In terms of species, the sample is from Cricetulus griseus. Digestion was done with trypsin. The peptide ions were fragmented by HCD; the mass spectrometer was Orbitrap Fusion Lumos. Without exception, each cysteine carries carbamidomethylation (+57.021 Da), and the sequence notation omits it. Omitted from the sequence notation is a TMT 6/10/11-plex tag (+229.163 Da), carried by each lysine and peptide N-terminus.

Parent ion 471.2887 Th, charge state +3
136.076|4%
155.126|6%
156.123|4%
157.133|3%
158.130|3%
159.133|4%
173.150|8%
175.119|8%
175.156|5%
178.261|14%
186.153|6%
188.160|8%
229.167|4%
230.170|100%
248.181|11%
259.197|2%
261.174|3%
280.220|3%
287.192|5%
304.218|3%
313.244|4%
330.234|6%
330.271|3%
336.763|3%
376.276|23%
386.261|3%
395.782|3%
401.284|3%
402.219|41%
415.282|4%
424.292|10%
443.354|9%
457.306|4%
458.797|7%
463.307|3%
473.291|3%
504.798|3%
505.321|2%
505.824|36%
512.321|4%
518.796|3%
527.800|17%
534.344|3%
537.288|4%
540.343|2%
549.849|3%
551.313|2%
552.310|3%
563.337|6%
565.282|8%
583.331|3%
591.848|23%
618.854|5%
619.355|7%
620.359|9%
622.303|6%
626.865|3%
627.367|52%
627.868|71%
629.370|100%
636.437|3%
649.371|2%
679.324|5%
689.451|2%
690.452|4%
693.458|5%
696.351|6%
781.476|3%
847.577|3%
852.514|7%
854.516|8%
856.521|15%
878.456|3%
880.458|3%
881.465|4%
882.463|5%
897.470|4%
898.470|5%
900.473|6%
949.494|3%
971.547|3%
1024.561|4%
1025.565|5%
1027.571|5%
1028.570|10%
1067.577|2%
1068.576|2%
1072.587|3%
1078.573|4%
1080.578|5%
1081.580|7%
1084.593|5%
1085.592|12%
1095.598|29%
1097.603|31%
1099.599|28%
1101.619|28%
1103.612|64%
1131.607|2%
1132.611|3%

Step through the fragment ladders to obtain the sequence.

Precursor neutral mass is 1410.844 Da (m/z 471.2887, charge state 3+).

Starting from a proton (1.007), the b series reads from the N-terminus:
b1 287.192: +286.185 = G with the terminal +229.16
b2 402.219: +115.027 = D
b3 565.282: +163.063 = Y
b4 622.303: +57.021 = G
b5 679.324: +57.021 = G
From: last b ion; to: whole peptide (MH+ - H2O); difference: 714.52 = a mass that would fit K(+229.16) + K(+229.16)

So far the sequence reads GDYGG[714.52 Da], with masses in place of the unread parts.

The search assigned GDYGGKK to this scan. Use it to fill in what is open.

K(tmt)K(tmt) accounts for the 714.52 gap (calc. 714.516).
Its calculated mass is 1410.844 Da, and the precursor gives 1410.844.

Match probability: 99%
What each peak is:
- 136.076: imm Y
- 230.170: tag ion
- 259.197: a1
- 287.192: b1
- 376.276: y1
- 395.782: y3(2+)
- 402.219: b2
- 424.292: y4(2+)
- 505.824: y5(2+)
- 518.796: b6(2+)
- 537.288: a3
- 563.337: y6(2+)
- 565.282: b3
- 622.303: b4
- 679.324: b5
- 847.577: y4